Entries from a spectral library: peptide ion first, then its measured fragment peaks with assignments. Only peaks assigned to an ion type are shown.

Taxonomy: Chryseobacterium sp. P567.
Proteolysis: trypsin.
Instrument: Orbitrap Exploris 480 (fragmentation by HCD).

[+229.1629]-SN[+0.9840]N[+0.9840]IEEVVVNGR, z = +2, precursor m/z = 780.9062
158.093[94] = y1-NH3; 175.119[292] = y1; 230.170[1000] = cleaved tag
232.140[102] = y2; 289.208[113] = a1; 317.202[241] = b1
329.157[102] = y3-NH3; 346.183[81] = y3; 432.229[930] = b2
547.256[381] = b3; 643.388[164] = y6; 660.336[137] = b4
771.906[139] = precursor-H2O²⁺; 789.379[155] = b5; 901.468[83] = y8
918.423[352] = b6; 1014.558[391] = y9; 1017.494[303] = b7
1116.556[133] = b8; 1129.584[815] = y10; 1215.633[86] = b9
1244.611[239] = y11
Estimated confidence: almost certain, 99%

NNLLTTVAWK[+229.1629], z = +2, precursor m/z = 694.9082
159.091[24] = imm W; 199.180[20] = internal LL-CO; 200.139[32] = internal NL-CO
201.098[69] = a2; 211.082[27] = b2-H2O; 212.066[172] = b2-NH3
215.139[28] = internal LT; 227.175[28] = internal LL; 228.134[31] = internal NL
229.093[1000] = b2; 230.170[235] = cleaved tag; 314.182[64] = a3
324.167[39] = b3-H2O; 325.150[109] = b3-NH3; 341.218[20] = internal NLL
342.177[695] = b3; 376.276[514] = y1; 438.234[29] = b4-NH3
455.261[60] = b4; 562.354[588] = y2; 633.392[810] = y3
732.460[302] = y4; 833.506[305] = y5; 916.542[21] = y6-H2O
934.554[534] = y6; 1029.631[25] = y7-H2O; 1047.639[224] = y7
1160.725[33] = y8
Estimated confidence: almost certain, 99%

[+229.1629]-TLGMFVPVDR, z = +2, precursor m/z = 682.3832
120.081[639] = imm F; 158.092[60] = y1-NH3; 175.119[684] = y1
230.170[1000] = cleaved tag; 273.119[74] = y2-NH3; 303.223[69] = a1
331.218[161] = b1; 444.303[68] = b2; 469.240[142] = y4-NH3
473.329[75] = a3; 486.268[117] = y4; 501.324[102] = b3
632.361[196] = b4; 673.380[63] = precursor-H2O²⁺; 751.438[79] = a5
779.431[343] = b5; 878.499[300] = b6; 920.461[152] = y8
1033.547[174] = y9; 1189.627[96] = b9
Estimated confidence: almost certain, 99%